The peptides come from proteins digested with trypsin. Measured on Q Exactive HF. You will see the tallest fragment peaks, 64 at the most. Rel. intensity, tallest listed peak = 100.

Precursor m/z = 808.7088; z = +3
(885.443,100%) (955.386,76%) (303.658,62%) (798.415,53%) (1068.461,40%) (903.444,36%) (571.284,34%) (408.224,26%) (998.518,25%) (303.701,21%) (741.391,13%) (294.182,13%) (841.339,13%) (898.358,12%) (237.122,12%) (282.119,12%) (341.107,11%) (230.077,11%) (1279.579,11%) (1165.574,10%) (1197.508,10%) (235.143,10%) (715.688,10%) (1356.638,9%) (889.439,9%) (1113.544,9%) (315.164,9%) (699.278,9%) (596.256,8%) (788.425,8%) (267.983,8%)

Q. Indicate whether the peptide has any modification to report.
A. No reportable modification.

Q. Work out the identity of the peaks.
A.
294.182,y2 +FK
408.224,y3 +N
571.284,y4 +Y
741.391,y6 +GL
798.415,y7 +G
885.443,y8 +S
998.518,y9 +L
1113.544,y10 +D
1356.638,y12 +EN
282.119,b3 +GSH
596.256,b5 +WQ
841.339,b7 +NM
898.358,b8 +G
955.386,b9 +G
1068.461,b10 +I
1197.508,b11 +E
230.077,internal ND
315.164,internal LSGG

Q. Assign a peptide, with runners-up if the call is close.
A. GSHWQNMGGIENDLSGGLYNFK (confidence 99%)

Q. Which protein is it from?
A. Peptidoglycan branched peptide synthesis protein MurM (murM, Q8DV07), residues 344 to 365.